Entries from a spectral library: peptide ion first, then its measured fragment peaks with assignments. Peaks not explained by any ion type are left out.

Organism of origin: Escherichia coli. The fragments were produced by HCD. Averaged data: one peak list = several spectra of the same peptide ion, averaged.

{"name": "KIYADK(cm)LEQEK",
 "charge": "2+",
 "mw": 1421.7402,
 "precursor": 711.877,
 "mz_array": [129.1022, 702.8753, 101.0713, 147.1126, 276.1540, 533.2512, 404.2154, 386.2037, 242.1862, 130.0866, 646.3422, 387.1888, 136.0761, 258.1469],
 "intensity_array": [100, 25, 24, 23, 16, 15, 12, 11, 11, 10, 9, 9, 9, 8],
 "ann": ["y1-H2O", "prec-H2O²⁺", "imm Q", "y1", "y2", "y4", "y3", "y3-H2O", "b2", "y1-NH3", "y5", "y3-NH3", "imm Y", "y2-H2O"]}
Probability: 0.99

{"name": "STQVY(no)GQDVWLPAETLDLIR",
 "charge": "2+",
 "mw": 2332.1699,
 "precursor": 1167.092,
 "mz_array": [1027.5807, 1326.7452, 1140.6676, 401.2877, 175.1194, 1540.8440, 1426.8185, 730.4487, 1425.8164, 228.1347, 627.3005, 416.2161, 183.1496, 288.2039, 215.1394, 301.1145, 197.1287, 211.1446, 171.0767, 349.1513, 244.0934, 516.3176, 227.1755, 298.1420, 199.1811, 200.1395, 230.1143, 212.1037, 169.0978],
 "intensity_array": [100, 37, 33, 19, 16, 11, 11, 10, 9, 5, 5, 4, 4, 4, 4, 4, 4, 4, 4, 3, 3, 3, 3, 3, 3, 2, 2, 2, 2],
 "ann": ["y9", "y11", "y10", "y3", "y1", "y13", "y12 13C", "y6", "y12", "int(QV)", "int(PAETLD)", "b4", "int(LP-CO)", "y2", "int(TL)", "int(GQD)", "int(TL-H2O)", "int(LP)", "b2-H2O", "int(VY(no)G)", "int(QD)", "y4", "int(LI)", "int(PAE)", "int(LI-CO)", "int(QV-CO)", "int(TQ)", "int(TQ-H2O)", "int(PA)"]}
Probability: 0.99

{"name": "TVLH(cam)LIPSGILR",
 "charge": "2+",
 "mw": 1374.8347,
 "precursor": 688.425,
 "mz_array": [642.3925, 531.8238, 868.5602, 755.4782, 508.2872, 588.3669, 621.3708, 201.1229, 734.4557, 1062.6410, 175.1186, 173.1282, 480.2919, 593.3760, 110.0715, 143.1175, 1175.7135, 534.3383, 288.2016, 271.1754, 171.1123, 637.9056],
 "intensity_array": [100, 98, 90, 76, 55, 49, 48, 37, 30, 29, 27, 25, 19, 15, 11, 8, 7, 6, 6, 5, 5, 4],
 "ann": ["y6", "y9²⁺", "y8", "y7", "b4", "y10²⁺", "b5", "b2", "b6", "y9", "y1", "a2", "a4", "a5", "imm H", "int(GI-CO)", "y10", "int(LH(cam)LI)", "y2", "y2-NH3", "int(GI)", "y11²⁺"]}
Probability: 0.99

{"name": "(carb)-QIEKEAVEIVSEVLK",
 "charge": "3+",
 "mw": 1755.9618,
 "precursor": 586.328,
 "mz_array": [674.4083, 575.3394, 172.0719, 129.1025, 316.1504, 787.4912, 260.1970, 916.5350, 102.0555, 742.3710, 147.1131, 240.1346, 144.0771, 725.3461, 215.1394, 359.2652, 101.0715, 171.1131, 185.1654, 217.0825, 130.0866, 428.2518, 285.1560, 654.3105, 243.1345, 671.3365, 429.2316, 970.4814, 414.1980, 143.1183, 298.1397, 397.1724, 1215.6821, 488.3081, 229.1185, 258.1451, 953.4599, 824.4133, 201.1238, 213.1598, 1015.6005, 1086.6342, 201.0876],
 "intensity_array": [100, 93, 77, 51, 48, 47, 44, 42, 35, 28, 28, 27, 27, 26, 22, 21, 20, 19, 18, 18, 16, 16, 16, 15, 15, 15, 15, 13, 13, 12, 12, 11, 11, 11, 11, 10, 10, 10, 10, 9, 9, 9, 9],
 "ann": ["y6", "y5", "b1", "y1-H2O", "int(VSE)", "y7", "y2", "y8", "imm E", "b6", "y1", "int(EK-H2O)", "a1", "b6-NH3", "int(IE-CO)", "y3", "imm Q", "int(AV)", "int(IV-CO)", "int(SE)", "y1-NH3", "int(KEAV)", "b2", "b5-NH3", "int(IE)", "b5", "int(EIVS)", "b8", "b3", "int(AV-CO)", "int(VSE-H2O)", "b3-NH3", "y11", "y4", "int(VE)", "int(EK)", "b8-NH3", "b7-NH3", "int(VE-CO)", "int(IV)", "y9", "y10", "int(EA)"]}
Probability: 0.99